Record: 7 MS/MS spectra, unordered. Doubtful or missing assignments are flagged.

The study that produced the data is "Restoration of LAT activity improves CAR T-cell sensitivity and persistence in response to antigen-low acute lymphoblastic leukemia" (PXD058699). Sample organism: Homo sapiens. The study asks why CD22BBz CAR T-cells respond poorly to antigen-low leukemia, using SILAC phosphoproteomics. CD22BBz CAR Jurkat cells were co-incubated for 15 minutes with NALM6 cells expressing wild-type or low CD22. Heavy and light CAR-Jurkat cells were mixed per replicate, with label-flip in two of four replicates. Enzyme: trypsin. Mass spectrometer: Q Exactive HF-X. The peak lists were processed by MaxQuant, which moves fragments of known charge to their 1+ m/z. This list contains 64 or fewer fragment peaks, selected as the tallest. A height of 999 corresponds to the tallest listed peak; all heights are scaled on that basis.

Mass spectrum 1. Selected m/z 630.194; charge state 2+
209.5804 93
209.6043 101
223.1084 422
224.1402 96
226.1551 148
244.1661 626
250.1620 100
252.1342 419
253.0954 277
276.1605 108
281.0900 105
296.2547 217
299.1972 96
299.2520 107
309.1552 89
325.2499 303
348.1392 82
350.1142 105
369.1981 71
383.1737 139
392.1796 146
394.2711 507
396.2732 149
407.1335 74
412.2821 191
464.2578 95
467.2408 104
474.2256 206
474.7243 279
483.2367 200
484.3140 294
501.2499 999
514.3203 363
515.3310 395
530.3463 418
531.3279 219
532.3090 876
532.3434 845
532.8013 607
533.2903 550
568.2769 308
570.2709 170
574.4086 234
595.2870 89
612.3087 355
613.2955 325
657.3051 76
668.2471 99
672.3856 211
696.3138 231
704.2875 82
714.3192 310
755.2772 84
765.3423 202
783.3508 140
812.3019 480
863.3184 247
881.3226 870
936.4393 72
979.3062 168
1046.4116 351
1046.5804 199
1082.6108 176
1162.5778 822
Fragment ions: 501.2499 -> y4, 881.3226 -> y8-H3PO4, 244.1661 -> y2, 812.3019 -> y7, 714.3192 -> y7-H3PO4, 253.0954 -> a2, 483.2367 -> y4-H2O, 570.2709 -> y5-H3PO4, 979.3062 -> y8, 226.1551 -> y2-H2O, 281.0900 -> b2, 350.1142 -> b3-H3PO4, 668.2471 -> y5, 755.2772 -> y6, 657.3051 -> y6-H3PO4, 407.1335 -> b4-H3PO4
Rank 1: S(ph)LS(ph)GSS(ph)PC(cam)PK
P(correct): 0.98
Elemental formula: C41H73N12O25P3S
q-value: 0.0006

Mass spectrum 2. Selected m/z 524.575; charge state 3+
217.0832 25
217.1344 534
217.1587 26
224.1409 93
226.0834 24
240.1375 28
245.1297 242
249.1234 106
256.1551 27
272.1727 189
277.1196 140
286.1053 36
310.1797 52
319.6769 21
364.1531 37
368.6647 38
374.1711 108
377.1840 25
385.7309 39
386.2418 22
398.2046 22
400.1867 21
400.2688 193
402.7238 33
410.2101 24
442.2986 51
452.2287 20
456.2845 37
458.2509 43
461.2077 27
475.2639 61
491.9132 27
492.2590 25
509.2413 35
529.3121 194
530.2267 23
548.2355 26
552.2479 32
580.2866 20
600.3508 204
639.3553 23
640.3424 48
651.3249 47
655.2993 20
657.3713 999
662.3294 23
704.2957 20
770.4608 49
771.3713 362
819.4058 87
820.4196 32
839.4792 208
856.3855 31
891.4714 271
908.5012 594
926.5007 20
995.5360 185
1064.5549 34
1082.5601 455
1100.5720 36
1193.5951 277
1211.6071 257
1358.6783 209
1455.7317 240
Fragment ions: 657.3713 -> y6, 217.1344 -> a2, 245.1297 -> b2, 839.4792 -> y8-H3PO4, 600.3508 -> y5, 529.3121 -> y4, 400.2688 -> y3, 272.1727 -> y2, 277.1196 -> FE internal, 374.1711 -> b3, 249.1234 -> FE-CO internal, 770.4608 -> y7, 640.3424 -> y6-NH3, 385.7309 -> y7(2+), 364.1531 -> FES internal, 1100.5720 -> y11-H3PO4, 461.2077 -> b4, 491.9132 -> parent-H3PO4(3+), 256.1551 -> y4-H2O(2+), 548.2355 -> b5, 217.0832 -> ES internal, 530.2267 -> b5-H2O, 639.3553 -> y6-H2O, 400.1867 -> y11(3+), 655.2993 -> y12-H2O(2+), 926.5007 -> y9-H3PO4, 704.2957 -> b7-H3PO4
Rank 1: PFESSSS(ph)IGAEKPR
P(correct): 0.65
Alternatives: PFESSS(ph)SIGAEKPR (confidence 0.25)

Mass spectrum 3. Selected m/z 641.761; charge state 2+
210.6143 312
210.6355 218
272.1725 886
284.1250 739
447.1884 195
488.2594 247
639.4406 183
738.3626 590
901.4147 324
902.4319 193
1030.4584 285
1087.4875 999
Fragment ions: 1087.4875 -> y9-H3PO4, 272.1725 -> y2, 284.1250 -> b3, 738.3626 -> y6-H3PO4, 901.4147 -> y7-H3PO4, 1030.4584 -> y8-H3PO4, 488.2594 -> y4-H3PO4, 447.1884 -> b4
Rank 1: PGEYSYFS(ph)PR
P(correct): 0.98
Elemental formula: C56H76N13O20P

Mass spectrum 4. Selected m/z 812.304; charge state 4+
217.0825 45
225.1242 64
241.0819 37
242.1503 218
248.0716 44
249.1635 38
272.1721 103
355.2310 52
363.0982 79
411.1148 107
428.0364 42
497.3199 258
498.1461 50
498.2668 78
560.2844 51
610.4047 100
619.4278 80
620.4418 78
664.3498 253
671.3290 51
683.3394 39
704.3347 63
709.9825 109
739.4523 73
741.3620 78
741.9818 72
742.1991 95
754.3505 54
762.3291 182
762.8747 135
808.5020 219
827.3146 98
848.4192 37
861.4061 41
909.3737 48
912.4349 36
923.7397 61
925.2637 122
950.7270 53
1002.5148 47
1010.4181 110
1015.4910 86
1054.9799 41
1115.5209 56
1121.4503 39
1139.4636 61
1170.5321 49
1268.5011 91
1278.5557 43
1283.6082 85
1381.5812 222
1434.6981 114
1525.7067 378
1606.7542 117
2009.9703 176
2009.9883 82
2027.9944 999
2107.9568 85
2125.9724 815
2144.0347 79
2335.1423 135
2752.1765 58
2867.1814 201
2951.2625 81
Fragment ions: 2125.9724 -> y18-H3PO4, 497.3199 -> y4, 272.1721 -> y2, 610.4047 -> y5, 739.4523 -> y6, 741.9818 -> y18(3+), 249.1635 -> y4(2+)
Rank 1: IS(ph)DSES(ph)EDPPRNQAS(ph)DS(ph)ENEELPKPR
P(correct): 0.20
Alternatives: IS(ph)DS(ph)ESEDPPRNQAS(ph)DS(ph)ENEELPKPR (confidence 0.20); ISDS(ph)ES(ph)EDPPRNQAS(ph)DS(ph)ENEELPKPR (confidence 0.15)

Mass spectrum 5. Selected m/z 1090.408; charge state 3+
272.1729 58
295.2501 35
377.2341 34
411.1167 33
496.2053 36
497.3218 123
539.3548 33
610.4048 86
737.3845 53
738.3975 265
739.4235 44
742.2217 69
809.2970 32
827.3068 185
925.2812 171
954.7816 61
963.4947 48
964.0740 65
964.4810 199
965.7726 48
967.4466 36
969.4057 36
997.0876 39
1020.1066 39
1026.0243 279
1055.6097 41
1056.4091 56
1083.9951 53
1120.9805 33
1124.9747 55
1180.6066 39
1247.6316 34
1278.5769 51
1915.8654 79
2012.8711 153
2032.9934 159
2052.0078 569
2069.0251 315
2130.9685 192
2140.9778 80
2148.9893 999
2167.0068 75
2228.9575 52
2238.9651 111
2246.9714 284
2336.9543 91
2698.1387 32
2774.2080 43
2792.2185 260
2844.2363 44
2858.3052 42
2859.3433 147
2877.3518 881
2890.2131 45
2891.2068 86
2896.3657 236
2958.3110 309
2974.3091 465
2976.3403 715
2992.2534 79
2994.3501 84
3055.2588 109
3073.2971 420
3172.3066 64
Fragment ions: 2148.9893 -> y18-H3PO4, 2246.9714 -> y18, 925.2812 -> b8-H3PO4, 497.3218 -> y4, 610.4048 -> y5, 272.1729 -> y2, 2228.9575 -> y18-H2O, 1278.5769 -> y10, 1180.6066 -> y10-H3PO4
Rank 1: IS(ph)DSES(ph)EDPPRHQAS(ph)DS(ph)ENEELPKPR
P(correct): 0.25
Alternatives: IS(ph)DS(ph)ESEDPPRHQAS(ph)DS(ph)ENEELPKPR (confidence 0.20); ISDS(ph)ES(ph)EDPPRHQAS(ph)DS(ph)ENEELPKPR (confidence 0.10)

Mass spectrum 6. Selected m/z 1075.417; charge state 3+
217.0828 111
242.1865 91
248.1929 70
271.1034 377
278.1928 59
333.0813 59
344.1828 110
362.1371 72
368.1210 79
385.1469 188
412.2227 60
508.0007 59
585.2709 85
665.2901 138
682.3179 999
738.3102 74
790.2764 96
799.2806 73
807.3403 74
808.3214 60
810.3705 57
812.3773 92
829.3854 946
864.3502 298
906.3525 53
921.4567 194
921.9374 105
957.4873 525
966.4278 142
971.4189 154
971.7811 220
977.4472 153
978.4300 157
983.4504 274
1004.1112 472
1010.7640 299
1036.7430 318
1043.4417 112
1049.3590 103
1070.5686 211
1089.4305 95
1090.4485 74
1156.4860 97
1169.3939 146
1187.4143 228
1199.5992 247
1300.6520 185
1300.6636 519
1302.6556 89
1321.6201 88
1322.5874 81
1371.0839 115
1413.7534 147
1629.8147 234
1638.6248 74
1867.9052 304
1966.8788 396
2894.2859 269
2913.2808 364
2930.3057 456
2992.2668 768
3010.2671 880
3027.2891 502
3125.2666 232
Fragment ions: 682.3179 -> y6, 829.3854 -> y7, 957.4873 -> y8, 271.1034 -> y2, 864.3502 -> b8-H3PO4, 1199.5992 -> y10, 1629.8147 -> y14, 1070.5686 -> y9, 921.4567 -> y16(2+), 385.1469 -> y3, 1300.6520 -> y11, 1413.7534 -> y12, 665.2901 -> y6-NH3, 217.0828 -> b2, 344.1828 -> EIT internal, 1049.3590 -> b9, 585.2709 -> y5, 368.1210 -> y3-NH3, 807.3403 -> b7-H3PO4, 738.3102 -> b6, 362.1371 -> b3-H2O, 412.2227 -> PSIN internal
Rank 1: DTYSDRS(ph)GSS(ph)S(ph)PDSEITELKFPSINHD
P(correct): 0.65
Alternatives: DTYSDRSGS(ph)S(ph)S(ph)PDSEITELKFPSINHD (confidence 0.15); DTYSDRS(ph)GS(ph)SS(ph)PDSEITELKFPSINHD (confidence 0.05); DTYS(ph)DRSGSS(ph)S(ph)PDSEITELKFPSINHD (confidence 0.05)

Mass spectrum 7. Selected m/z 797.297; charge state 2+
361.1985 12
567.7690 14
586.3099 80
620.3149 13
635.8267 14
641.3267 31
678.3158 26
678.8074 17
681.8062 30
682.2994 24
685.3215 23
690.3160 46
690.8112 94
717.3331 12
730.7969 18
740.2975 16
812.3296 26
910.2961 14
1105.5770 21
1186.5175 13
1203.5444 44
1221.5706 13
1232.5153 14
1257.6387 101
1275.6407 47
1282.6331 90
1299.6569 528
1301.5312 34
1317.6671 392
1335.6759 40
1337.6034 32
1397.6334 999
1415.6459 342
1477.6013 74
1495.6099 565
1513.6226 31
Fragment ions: 586.3099 -> y4, 1301.5312 -> y9-H3PO4, 567.7690 -> y8-H3PO4(2+), 1232.5153 -> y8, 910.2961 -> b7-H3PO4, 361.1985 -> y2
Rank 1: GHS(ph)RS(ph)RS(ph)PQWR
P(correct): 0.85
Elemental formula: C56H91N24O25P3
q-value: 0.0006